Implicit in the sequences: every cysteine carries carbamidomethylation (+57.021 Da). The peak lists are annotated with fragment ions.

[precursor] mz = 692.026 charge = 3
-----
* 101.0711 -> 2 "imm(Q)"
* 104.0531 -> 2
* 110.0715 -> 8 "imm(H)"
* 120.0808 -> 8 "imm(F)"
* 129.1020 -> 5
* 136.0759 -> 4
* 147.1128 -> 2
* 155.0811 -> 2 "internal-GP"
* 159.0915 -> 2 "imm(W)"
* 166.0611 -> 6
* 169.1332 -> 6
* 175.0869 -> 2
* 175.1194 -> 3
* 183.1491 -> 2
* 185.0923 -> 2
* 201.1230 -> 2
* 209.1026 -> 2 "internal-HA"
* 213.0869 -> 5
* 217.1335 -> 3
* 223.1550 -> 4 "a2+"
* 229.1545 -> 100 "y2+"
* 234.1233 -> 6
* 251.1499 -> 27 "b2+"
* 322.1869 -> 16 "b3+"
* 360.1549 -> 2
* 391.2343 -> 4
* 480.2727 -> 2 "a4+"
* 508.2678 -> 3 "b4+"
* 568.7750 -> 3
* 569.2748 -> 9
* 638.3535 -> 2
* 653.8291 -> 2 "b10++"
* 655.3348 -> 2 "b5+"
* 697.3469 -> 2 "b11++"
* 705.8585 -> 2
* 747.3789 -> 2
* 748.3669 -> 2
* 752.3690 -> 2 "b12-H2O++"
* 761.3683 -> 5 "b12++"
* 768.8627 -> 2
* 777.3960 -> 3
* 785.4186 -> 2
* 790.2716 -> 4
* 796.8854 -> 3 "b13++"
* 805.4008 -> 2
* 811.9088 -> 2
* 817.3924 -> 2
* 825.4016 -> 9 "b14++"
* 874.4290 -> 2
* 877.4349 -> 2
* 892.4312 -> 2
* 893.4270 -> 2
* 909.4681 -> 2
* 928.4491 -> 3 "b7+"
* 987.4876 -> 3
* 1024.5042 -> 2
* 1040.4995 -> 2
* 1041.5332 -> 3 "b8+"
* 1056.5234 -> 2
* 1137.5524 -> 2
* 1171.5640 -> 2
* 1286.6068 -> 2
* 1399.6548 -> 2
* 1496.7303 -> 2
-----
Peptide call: LHAWFSWLHQSQAGPVPL
Conf.: very high
Mods: none
Chemical formula: C100H140N26O23
Calculated monoisotopic mass: 2073.0585 Da
Share of listed intensity explained: 63%
Backbone bonds with an ion: 12 of 17
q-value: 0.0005
Precursor neutral mass: 2073.056 Da

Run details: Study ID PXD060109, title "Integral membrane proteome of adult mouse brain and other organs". The sample was prepared from Mus musculus. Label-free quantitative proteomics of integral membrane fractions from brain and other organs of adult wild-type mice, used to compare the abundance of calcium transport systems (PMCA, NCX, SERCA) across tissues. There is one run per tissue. Recorded for this sample: genotype: wild type; material: intestine; extract: integral membrane fraction (carbonate-extracted); time: adult. The protein sample was treated with trypsin for digestion.